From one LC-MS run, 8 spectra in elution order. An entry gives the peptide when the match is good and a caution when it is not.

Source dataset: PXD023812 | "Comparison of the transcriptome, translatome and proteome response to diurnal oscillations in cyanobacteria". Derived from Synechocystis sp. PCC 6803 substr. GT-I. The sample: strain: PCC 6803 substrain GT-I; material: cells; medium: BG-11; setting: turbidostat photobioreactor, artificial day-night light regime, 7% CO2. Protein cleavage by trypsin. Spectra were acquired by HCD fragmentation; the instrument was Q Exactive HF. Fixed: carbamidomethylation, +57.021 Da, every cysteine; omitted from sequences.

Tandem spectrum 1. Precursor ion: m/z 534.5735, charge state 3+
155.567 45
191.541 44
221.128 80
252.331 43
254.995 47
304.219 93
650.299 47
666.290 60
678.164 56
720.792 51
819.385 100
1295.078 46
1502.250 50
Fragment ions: y(5) = 666.290
ID: YQGQMQSLSEQM(ox)R [tentative, 45%] or YQGQM(ox)QSLSEQMR [speculative, 15%] or something unlisted [tentative, 40%]
Too few site-determining ions to place the modification firmly.

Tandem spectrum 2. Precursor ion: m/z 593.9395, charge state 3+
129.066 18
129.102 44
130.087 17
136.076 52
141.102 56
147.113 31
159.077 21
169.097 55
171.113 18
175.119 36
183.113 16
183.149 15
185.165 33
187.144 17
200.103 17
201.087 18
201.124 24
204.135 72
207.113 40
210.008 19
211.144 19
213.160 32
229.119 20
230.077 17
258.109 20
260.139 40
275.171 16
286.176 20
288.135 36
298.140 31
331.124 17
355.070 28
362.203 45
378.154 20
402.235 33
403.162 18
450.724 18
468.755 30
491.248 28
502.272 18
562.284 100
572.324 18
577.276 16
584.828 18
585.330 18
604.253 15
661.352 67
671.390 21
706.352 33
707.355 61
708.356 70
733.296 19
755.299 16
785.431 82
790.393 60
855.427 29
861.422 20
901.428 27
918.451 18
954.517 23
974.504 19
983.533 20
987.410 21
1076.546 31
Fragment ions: y(1) = 147.113 | y(2) = 204.135 | y(3) = 275.171 | y(4) = 362.203 | y(5) = 491.248 | y(6) = 562.284 | y(7) = 661.352 | y(8) = 790.393 | y(9) = 918.451 | b(2) = 288.135 | b(3) = 403.162 | y(1)-H2O = 129.102 | y(1)-NH3 = 130.087 | y(9)-NH3 = 901.428 | y(9)-H2O++ = 450.724 | a(2) = 260.139
ID: TWDAETSAQEVAESAGK [firm, 99%]
Share of listed intensity explained: 33%
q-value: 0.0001
Species: Synechocystis sp.

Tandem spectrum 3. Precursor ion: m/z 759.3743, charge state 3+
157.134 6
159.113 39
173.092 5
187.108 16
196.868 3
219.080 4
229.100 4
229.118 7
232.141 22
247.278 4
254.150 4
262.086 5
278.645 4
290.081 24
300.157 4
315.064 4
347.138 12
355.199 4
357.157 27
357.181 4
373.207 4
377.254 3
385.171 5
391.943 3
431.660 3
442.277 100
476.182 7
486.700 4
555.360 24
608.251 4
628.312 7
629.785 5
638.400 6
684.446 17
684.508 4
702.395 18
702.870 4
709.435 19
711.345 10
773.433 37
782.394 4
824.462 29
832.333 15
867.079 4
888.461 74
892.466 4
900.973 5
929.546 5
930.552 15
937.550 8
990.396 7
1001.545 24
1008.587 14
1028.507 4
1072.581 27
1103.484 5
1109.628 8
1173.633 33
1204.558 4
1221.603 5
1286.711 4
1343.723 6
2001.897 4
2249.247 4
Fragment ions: y(2) = 232.141 | y(4) = 442.277 | y(5) = 555.360 | y(6) = 702.395 | y(7) = 773.433 | y(8) = 888.461 | y(9) = 1001.545 | y(10) = 1072.581 | y(11) = 1173.633 | y(12) = 1286.711 | y(13) = 1343.723 | y(17)++ = 900.973 | b(2) = 187.108 | b(3) = 347.138 | b(4) = 476.182 | b(7) = 832.333 | b(9) = 990.396 | b(10) = 1103.484 | y(6)-CH4SO = 638.400 | y(7)-CH4SO = 709.435 | y(8)-CH4SO = 824.462 | y(9)-CH4SO = 937.550 | y(10)-CH4SO = 1008.587 | y(11)-CH4SO = 1109.628 | y(17)-NH3++ = 892.466 | a(2) = 159.113 | TA internal = 173.092 | AM(ox) internal = 219.080 | PM internal = 229.100 | ID internal = 229.118 | CE-CO internal = 262.086 | CE internal = 290.081 | AID internal = 300.157 | PMQ internal = 357.157 | TGIT internal = 373.207 | PMQTGI internal = 628.312
ID: SVCEPMQTGITAIDAM(ox)IPIGR [firm, 99%]
Share of listed intensity explained: 82%
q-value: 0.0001
Species: Synechocystis sp.

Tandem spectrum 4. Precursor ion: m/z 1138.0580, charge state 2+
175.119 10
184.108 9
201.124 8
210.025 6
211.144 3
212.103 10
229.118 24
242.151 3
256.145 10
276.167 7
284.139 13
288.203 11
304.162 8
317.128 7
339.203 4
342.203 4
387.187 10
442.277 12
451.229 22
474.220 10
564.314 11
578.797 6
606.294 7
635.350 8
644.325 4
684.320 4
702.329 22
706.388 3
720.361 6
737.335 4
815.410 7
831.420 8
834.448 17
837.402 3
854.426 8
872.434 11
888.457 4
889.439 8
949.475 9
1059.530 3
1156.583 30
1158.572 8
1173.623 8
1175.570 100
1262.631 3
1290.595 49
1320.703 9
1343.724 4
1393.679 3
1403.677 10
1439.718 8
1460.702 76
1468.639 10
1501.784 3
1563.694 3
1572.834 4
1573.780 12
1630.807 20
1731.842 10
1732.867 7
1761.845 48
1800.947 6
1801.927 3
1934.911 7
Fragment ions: y(1) = 175.119 | y(2) = 304.162 | y(3) = 451.229 | y(4) = 564.314 | y(5) = 635.350 | y(6) = 706.388 | y(7) = 834.448 | y(8) = 949.475 | y(10) = 1175.570 | y(11) = 1290.595 | y(12) = 1403.677 | y(13) = 1460.702 | y(14) = 1573.780 | y(15) = 1630.807 | y(16) = 1731.842 | b(2) = 229.118 | b(3) = 342.203 | b(7) = 702.329 | b(8) = 815.410 | b(9) = 872.434 | b(7)-H2O = 684.320 | b(9)-H2O = 854.426 | a(2) = 201.124 | DTGI internal = 387.187
ID: VEISDTGIGIDPEDQAAIFER [firm, 99%]
Share of listed intensity explained: 59%
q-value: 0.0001
Species: Synechocystis sp.

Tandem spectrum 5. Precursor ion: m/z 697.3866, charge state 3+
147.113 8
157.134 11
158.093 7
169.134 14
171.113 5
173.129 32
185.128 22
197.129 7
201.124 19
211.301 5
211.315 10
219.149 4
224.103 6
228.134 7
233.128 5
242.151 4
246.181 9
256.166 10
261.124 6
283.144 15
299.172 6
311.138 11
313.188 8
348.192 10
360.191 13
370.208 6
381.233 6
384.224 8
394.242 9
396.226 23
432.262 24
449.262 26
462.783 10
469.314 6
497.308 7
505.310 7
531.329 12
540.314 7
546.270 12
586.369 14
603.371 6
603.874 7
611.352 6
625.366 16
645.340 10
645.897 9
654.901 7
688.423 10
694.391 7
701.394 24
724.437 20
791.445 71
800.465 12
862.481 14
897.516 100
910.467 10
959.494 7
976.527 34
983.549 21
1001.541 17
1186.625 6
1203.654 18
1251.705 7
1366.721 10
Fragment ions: y(1) = 147.113 | y(2) = 246.181 | y(3) = 432.262 | y(4) = 531.329 | y(5) = 694.391 | y(6) = 791.445 | y(6)++ = 396.226 | y(7) = 862.481 | y(8) = 976.527 | y(11) = 1203.654 | y(12) = 1366.721 | b(2) = 185.128 | b(3) = 256.166 | b(5) = 384.224 | b(6) = 497.308 | b(7) = 625.366 | b(8) = 724.437 | b(11) = 1001.541 | y(8)-NH3 = 959.494 | y(11)-NH3 = 1186.625 | a(2) = 157.134 | a(6) = 469.314 | GL internal = 171.113 | QV internal = 228.134 | PY-CO internal = 233.128 | LQ internal = 242.151 | PY internal = 261.124 | GLQ internal = 299.172 | AAGL internal = 313.188 | PYV internal = 360.191 | AGLQ internal = 370.208 | PYVW internal = 546.270 | PYVWV internal = 645.340
ID: LAAAGLQVYGGINAPYVWVK [firm, 99%]
Share of listed intensity explained: 51%
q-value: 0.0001
Species: Synechocystis sp.
Probably co-isolated: TVFVSSSMGPSIPVDINALR, charge 3, m/z 697.37; its peaks: b(2) = 201.124 | b(3) = 348.192 | y(5) = 586.369 | y(6) = 701.394 | y(7) = 800.465 | y(8) = 897.516 | y(12) = 1251.705

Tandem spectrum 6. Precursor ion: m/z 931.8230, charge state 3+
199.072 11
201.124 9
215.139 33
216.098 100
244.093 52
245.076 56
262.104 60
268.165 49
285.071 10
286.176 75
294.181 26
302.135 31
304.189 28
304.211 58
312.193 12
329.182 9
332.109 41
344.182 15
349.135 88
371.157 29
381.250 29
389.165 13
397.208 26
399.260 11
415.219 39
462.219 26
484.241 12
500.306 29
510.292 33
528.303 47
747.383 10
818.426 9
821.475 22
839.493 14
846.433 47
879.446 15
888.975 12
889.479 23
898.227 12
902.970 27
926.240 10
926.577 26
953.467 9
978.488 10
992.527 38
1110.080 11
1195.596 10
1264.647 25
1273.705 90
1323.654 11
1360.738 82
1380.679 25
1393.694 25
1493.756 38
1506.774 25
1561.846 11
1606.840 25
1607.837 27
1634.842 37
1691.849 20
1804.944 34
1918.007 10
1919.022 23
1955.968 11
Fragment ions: y(2) = 262.104 | y(3) = 349.135 | y(4) = 462.219 | b(3) = 286.176 | b(4) = 399.260 | b(5) = 528.303 | b(8) = 839.493 | b(20)++ = 1110.080 | y(2)-H2O = 244.093 | y(2)-NH3 = 245.076 | y(3)-NH3 = 332.109 | b(3)-H2O = 268.165 | b(4)-H2O = 381.250 | b(5)-H2O = 510.292 | b(8)-H2O = 821.475 | a(5) = 500.306 | PTL-H2O internal = 294.181 | PTL internal = 312.193 | LSQ internal = 329.182 | TLE internal = 344.182
ID: ALTLEPTLPEAQERLEELQGLLSQD [good, 90%]
Share of listed intensity explained: 37%
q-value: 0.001
Species: Synechocystis sp.
Probably co-isolated: TAESISPAILFIDELDK, charge 2, m/z 931.49; its peaks: b(3) = 302.135 | b(4) = 389.165 | y(7) = 879.446 | y(8) = 992.527 | y(11) = 1273.705 | y(12) = 1360.738

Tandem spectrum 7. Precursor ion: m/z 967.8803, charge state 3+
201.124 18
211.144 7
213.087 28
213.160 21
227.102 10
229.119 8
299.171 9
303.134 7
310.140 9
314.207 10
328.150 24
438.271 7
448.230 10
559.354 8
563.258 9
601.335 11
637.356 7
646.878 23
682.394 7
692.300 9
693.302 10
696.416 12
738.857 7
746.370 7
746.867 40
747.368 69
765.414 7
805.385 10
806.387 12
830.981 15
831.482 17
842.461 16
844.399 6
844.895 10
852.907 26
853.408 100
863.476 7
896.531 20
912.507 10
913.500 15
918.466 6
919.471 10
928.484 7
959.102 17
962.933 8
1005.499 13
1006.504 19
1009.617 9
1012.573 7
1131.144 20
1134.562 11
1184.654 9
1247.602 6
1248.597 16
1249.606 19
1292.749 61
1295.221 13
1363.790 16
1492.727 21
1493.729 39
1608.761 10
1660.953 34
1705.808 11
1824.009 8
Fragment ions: y(5) = 559.354 | y(6) = 696.416 | y(8) = 896.531 | y(9) = 1009.617 | y(11) = 1292.749 | y(11)++ = 646.878 | y(12) = 1363.790 | y(12)++ = 682.394 | y(15) = 1660.953 | y(15)++ = 830.981 | y(16) = 1824.009 | y(16)++ = 912.507 | y(20)++ = 1131.144 | y(23)+++ = 863.476 | b(2) = 213.160 | b(3) = 314.207 | TPE-H2O internal = 310.140 | TPE internal = 328.150 | PLVQ internal = 438.271 | PLVQY internal = 601.335 | PETPLV internal = 637.356 | y(15)++ isotope = 831.482
ID: LVTPETPLVQYPSLAPWLSLHSILAR [good, 90%]
Share of listed intensity explained: 34%
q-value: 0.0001
Species: Synechocystis sp.
Probably co-isolated: DLPDPFNQSLLEDWSR, charge 2, m/z 966.46; its peaks: b(2) = 229.119 | y(3) = 448.230 | y(4) = 563.258 | y(5) = 692.300 | y(6) = 805.385 | y(7) = 918.466 | y(8) = 1005.499 | y(10) = 1247.602

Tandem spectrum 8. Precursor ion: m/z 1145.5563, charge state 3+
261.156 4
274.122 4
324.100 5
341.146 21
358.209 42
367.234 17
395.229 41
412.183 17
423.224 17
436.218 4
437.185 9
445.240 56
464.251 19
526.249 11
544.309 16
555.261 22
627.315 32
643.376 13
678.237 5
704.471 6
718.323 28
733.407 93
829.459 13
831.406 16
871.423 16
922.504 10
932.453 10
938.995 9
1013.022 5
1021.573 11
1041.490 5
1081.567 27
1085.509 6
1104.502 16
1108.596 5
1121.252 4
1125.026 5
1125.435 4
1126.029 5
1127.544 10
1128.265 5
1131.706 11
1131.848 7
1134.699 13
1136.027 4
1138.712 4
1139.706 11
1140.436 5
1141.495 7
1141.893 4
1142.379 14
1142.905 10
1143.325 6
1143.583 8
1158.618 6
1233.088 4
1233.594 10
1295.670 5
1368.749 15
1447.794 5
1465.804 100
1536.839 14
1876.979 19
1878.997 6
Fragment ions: y(3) = 261.156 | y(4) = 358.209 | y(5) = 445.240 | y(6) = 544.309 | y(7) = 643.376 | y(8) = 829.459 | y(11) = 1158.618 | y(13) = 1368.749 | y(14) = 1465.804 | y(14)++ = 733.407 | y(15) = 1536.839 | y(18) = 1876.979 | y(18)++ = 938.995 | b(4) = 395.229 | b(5) = 555.261 | b(6) = 718.323 | b(7) = 831.406 | b(8) = 932.453 | b(10) = 1104.502 | y(14)-H2O = 1447.794 | a(4) = 367.234 | IC internal = 274.122 | CY internal = 324.100 | PDQ internal = 341.146 | PDQA internal = 412.183 | PPLD internal = 423.224 | ICY internal = 437.185
ID: (pyro)-QAVICYLTDGYGSFPDQAPPLDTLWVVSPGGK [firm, 99%]
Share of listed intensity explained: 66%
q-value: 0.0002
Species: Synechocystis sp.